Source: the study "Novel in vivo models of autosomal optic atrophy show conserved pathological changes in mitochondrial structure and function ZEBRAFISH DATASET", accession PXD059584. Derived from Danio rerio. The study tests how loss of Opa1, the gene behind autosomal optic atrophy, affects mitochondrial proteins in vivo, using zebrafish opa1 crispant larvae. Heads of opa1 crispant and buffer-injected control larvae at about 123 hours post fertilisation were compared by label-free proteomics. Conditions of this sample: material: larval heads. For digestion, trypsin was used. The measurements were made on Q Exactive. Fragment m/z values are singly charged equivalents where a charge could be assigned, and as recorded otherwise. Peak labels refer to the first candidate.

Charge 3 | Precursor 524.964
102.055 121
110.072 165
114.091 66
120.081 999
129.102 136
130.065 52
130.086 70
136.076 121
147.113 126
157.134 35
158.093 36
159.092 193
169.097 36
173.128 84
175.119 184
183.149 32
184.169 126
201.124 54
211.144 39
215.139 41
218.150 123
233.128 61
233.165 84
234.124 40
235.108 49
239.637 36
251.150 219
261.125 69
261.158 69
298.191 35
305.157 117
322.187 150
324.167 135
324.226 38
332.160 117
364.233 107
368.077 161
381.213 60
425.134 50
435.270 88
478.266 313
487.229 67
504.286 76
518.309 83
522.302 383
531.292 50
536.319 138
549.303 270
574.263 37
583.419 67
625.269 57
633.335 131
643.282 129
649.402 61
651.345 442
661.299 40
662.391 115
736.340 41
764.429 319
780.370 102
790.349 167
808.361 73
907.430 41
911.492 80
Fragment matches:
* 147.113 = y1 +K
* 218.150 = y2 +A
* 381.213 = y3 +Y
* 478.266 = y4 +P
* 239.637 = y4++
* 549.303 = y5 +A
* 662.391 = y6 +L
* 251.150 = b2 +LH
* 364.233 = b3 +I
* 536.319 = b5 +TA
* 649.402 = b6 +L
* 764.429 = b7 +D
* 911.492 = b8 +F
* 129.102 = y1-H2O
* 130.086 = y1-NH3
* 201.124 = y2-NH3
* 518.309 = b5-H2O
* 169.097 = int(AP)
* 215.139 = int(IT)
* 233.128 = int(PY-CO)
* 233.165 = int(FL-CO)
* 235.108 = int(YA)
* 261.125 = int(PY)
* 261.158 = int(FL)
* 332.160 = int(APY)
* 110.072 = immonium H
* 120.081 = immonium F
* 136.076 = immonium Y
Best hit: LHITALDFLAPYAK
Match confidence: very strong, 99%
Competing matches: none
PTMs: none; Monoisotopic mass: 1571.8712 Da; Organism: Danio rerio; Residues the ladder does not order: L1-H2, T4-A5